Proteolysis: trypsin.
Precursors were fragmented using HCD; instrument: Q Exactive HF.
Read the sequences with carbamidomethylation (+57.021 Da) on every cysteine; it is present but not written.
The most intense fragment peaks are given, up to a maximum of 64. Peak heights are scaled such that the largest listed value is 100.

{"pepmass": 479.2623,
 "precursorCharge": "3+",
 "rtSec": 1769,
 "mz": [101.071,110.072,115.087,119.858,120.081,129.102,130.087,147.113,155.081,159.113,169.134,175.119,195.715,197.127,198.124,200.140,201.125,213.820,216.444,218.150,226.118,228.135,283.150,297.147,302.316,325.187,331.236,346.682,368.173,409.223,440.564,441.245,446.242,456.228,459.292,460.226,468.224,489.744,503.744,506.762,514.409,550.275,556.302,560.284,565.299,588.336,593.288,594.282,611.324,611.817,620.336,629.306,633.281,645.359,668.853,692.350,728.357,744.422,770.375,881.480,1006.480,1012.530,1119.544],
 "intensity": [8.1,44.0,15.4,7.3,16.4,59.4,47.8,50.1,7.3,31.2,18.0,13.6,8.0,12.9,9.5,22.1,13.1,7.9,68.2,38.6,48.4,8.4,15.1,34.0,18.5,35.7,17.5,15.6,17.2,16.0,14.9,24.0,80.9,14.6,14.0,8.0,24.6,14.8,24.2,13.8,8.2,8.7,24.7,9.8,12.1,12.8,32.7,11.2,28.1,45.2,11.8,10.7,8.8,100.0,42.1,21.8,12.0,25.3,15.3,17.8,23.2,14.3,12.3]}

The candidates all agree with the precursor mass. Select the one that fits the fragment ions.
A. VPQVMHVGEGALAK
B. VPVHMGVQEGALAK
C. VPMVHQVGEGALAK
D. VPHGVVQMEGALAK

Final answer: A, VPQVMHVGEGALAK. The counts of b and y ions that match are 18 for A, 8 for B, 12 for C and 8 for D.

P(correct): 99%
Interpreted peaks: 645.36: y7 | 446.24: y13^3 | 129.10: y1-H2O | 147.11: y1 | 226.12: PQ internal | 130.09: y1-NH3 | 611.82: y12-NH3^2 | 110.07: imm(H) | 668.85: y13^2 | 218.15: y2 | 325.19: b3 | 593.29: PQVMH internal | 611.32: y12-H2O^2 | 744.42: y8 | 556.30: y11^2 | 441.25: y9^2 | 200.14: y2-H2O | 692.35: b6 | 169.13: a2 | 881.48: y9 | 331.24: y3 | 368.17: VMH internal | 346.68: b6^2 | 456.23: PQVM internal | 1012.53: y10 | 459.29: y5 | 506.76: y10^2 | 201.13: y2-NH3 | 197.13: b2 | 588.34: y6 | 620.34: y12^2 | 198.12: PQ-CO internal | 228.14: QV internal | 101.07: imm(Q)